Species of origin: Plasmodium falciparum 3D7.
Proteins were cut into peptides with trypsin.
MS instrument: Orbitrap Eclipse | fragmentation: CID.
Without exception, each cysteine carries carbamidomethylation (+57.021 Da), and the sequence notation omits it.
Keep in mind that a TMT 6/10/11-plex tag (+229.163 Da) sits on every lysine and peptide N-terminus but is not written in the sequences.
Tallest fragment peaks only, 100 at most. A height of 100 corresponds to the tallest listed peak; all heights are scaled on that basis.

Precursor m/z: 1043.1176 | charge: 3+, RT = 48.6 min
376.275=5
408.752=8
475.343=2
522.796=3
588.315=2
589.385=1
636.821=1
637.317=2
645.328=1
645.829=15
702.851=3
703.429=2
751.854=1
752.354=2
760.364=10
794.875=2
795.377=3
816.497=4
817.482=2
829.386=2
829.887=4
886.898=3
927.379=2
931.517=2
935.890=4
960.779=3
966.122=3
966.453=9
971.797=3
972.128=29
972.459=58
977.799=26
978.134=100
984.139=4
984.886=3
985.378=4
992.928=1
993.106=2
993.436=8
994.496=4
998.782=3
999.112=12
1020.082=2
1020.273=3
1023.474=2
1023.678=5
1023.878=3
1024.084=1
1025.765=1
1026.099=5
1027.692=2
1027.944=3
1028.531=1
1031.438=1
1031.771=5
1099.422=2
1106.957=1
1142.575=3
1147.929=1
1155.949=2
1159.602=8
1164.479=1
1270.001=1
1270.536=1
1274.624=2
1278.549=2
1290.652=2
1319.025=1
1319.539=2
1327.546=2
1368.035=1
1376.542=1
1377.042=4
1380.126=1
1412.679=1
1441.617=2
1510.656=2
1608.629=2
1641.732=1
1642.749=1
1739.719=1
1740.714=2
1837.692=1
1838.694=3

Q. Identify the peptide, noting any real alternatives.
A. KNDNNMDNDS(ph)S(ph)DNNNNNNVK
Certainty: very high, 99%

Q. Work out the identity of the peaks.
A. 376.275 y1, 408.752 b3++, 475.343 y2, 522.796 b5++, 588.315 b6++, 589.385 y3, 636.821 b7-H2O++, 637.317 b7-NH3++, 645.829 b7++, 702.851 b8++, 703.429 y4, 751.854 b9-NH3++, 752.354 b9-NH3++ 13C, 760.364 b9++, 794.875 b10-H3PO4++, 795.377 b10-H3PO4++ 13C, 816.497 b3, 817.482 y5, 931.517 y6, 935.890 b12-H3PO4++, 984.886 b12++, 1028.531 y7-NH3, 1106.957 b15-H3PO4++, 1142.575 y8-NH3, 1147.929 y17-NH3++, 1155.949 b15++, 1159.602 y8, 1274.624 y9, 1290.652 b7, 1327.546 b19-H3PO4++, 1368.035 b19-NH3++, 1376.542 b19++, 1441.617 y10, 1510.656 y11-H3PO4, 1608.629 y11, 1739.719 y13-H3PO4, 1740.714 y13-H3PO4 13C, 1837.692 y13, 1838.694 y13 13C

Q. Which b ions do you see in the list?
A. b3, b5, b6, b7, b8, b9, b12, b15 and b19.

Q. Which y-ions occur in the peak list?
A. y1, y2, y3, y4, y5, y6, y8, y9, y10, y11 and y13.